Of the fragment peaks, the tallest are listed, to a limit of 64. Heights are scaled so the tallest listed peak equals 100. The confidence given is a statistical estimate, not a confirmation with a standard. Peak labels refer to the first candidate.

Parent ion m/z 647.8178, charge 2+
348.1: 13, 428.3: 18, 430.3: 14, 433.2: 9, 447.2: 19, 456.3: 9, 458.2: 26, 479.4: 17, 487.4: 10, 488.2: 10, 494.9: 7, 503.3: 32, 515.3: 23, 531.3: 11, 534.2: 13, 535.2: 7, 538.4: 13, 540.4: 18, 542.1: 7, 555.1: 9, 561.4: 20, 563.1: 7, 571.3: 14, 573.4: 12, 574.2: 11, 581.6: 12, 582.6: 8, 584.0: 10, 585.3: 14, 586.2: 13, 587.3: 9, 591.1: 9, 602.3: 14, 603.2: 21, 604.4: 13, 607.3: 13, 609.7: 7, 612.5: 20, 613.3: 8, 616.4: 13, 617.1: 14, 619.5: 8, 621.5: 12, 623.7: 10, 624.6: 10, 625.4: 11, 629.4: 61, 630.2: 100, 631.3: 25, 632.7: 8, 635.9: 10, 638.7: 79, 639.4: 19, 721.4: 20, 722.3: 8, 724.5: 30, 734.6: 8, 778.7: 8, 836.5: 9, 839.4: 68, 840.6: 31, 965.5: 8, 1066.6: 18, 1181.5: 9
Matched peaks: 348.1 y_3; 447.2 y_4; 561.4 y_5; 724.5 y_6; 839.4 y_7; 1066.6 y_9; 1181.5 y_10; 456.3 b_4; 571.3 b_5; 734.6 b_6; 430.3 y_4-NH3; 428.3 a_4; 638.7 precursor-H2O++
Plausible peptides:
#1 IDNIDYNVNSK [0.99]
Mods: none | Chemical formula: C55H87N15O21 | Precursor error: +0.7 ppm | Share of listed intensity explained: 29% | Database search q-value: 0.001

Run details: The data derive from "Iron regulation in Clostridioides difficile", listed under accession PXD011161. Species: Clostridioides difficile 050-P50-2011. Cells lysed by sonication in urea/thiourea/CHAPS buffer, acetone precipitation, SDS-PAGE with lanes cut into 10 slices, in-gel trypsin digestion; nanoLC (self-packed C18, 80 min acetic acid/acetonitrile gradient) on an Orbitrap Elite. Sample conditions: material: cells (cytoplasmic proteome); genotype: wild type; treatment: low iron; dose: 0.2 µM iron; time: exponential growth phase; medium: Clostridium difficile minimal medium (CDMM). Peptides were generated by digestion with trypsin. Instrument used: LTQ Orbitrap Elite. Fragmentation used: CID. Fragments were measured at unit resolution, so match them within 0.5 m/z.